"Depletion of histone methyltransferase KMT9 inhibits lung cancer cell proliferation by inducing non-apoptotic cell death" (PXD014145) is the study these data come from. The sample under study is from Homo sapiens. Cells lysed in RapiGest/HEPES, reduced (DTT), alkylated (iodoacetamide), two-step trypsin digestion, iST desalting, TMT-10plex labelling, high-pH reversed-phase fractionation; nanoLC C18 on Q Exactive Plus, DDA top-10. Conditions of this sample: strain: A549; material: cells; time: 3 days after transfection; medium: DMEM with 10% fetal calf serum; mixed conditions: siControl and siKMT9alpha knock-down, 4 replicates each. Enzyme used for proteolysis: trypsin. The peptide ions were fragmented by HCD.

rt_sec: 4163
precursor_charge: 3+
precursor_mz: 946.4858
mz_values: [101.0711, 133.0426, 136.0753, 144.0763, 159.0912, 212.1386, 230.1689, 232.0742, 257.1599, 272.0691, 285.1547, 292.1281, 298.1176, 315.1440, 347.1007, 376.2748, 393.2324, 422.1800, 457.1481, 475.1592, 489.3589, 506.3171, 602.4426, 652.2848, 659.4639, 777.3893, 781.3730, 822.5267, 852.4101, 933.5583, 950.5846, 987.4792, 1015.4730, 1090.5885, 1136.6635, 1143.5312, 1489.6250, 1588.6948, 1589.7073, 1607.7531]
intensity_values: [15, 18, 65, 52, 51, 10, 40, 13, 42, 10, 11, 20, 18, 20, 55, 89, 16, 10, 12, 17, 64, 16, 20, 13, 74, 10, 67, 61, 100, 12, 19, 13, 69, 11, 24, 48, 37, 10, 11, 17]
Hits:
1) [TMT6plex]-YLC[Carbamidomethyl]DAYQC[Carbamidomethyl]ADVIWQYGLLK[TMT6plex] [confident, 99%]
Chemical formula: C125[13C]8H199N27[15N]2O35S2; Monoisotopic mass: 2836.4334 Da; Precursor error: +0.8 ppm; Share of listed intensity explained: 83%; Protein: Glutathione S-transferase LANCL1 (LANCL1, O43813); Protein's organism: Homo sapiens; Neutral mass: 2836.436 Da; Stretches of unproven order: C3-D4, C8-D10
Fragment matches: 101.0711: Q immonium, 133.0426: C(cam) immonium, 136.0753: Y immonium, 159.0912: W immonium, 230.1689: whole tag, 232.0742: C[Carbamidomethyl]A internal, 292.1281: YQ internal, 315.1440: WQ internal, 347.1007: C[Carbamidomethyl]DA internal, 376.2748: y1, 393.2324: b1, 475.1592: QC[Carbamidomethyl]AD internal, 489.3589: y2, 506.3171: b2, 602.4426: y3, 659.4639: y4, 781.3730: b4, 822.5267: y5, 852.4101: b5, 933.5583: y6-NH3, 950.5846: y6, 987.4792: a6, 1015.4730: b6, 1136.6635: y7, 1143.5312: b7, 1489.6250: b10, 1588.6948: b11, 1589.7073: b11 isotope